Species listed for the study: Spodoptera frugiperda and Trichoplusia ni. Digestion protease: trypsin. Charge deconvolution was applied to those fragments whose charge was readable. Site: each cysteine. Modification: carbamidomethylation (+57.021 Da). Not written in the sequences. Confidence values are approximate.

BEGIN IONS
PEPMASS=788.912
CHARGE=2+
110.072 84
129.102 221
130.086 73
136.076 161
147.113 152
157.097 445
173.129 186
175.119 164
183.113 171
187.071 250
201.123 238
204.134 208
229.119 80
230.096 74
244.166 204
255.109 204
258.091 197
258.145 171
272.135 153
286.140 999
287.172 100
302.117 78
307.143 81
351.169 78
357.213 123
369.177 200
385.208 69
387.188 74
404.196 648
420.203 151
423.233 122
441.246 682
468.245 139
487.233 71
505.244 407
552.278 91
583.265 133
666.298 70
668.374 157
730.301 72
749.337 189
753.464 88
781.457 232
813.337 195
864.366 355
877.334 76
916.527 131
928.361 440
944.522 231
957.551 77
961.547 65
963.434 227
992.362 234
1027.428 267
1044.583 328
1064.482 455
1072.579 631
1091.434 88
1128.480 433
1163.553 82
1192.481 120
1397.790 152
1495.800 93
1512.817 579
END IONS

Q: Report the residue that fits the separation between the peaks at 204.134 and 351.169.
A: The interval measures 147.035 and matches methionine (M) with oxidation, residue mass 147.035.

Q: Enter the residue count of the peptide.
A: 14 residues in total.

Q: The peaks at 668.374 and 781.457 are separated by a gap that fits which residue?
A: Gap 113.083: leucine or isoleucine (L/I), residue mass 113.084.

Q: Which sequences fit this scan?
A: DRPSLVIYQPGM[Oxidation]GK 0.99

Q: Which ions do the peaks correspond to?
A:
129.102  y1-18
130.086  y1-17
136.076  Y immonium
147.113  y1
204.134  y2
255.109  b2-17
272.135  b2
287.172  y3-64
302.117  int(PGM[Oxidation])
351.169  y3
441.246  y5-64
505.244  y5
552.278  b5-17
668.374  b6
753.464  a7
781.457  b7
916.527  a8
944.522  b8
1044.583  a9
1072.579  b9
1397.790  y13-64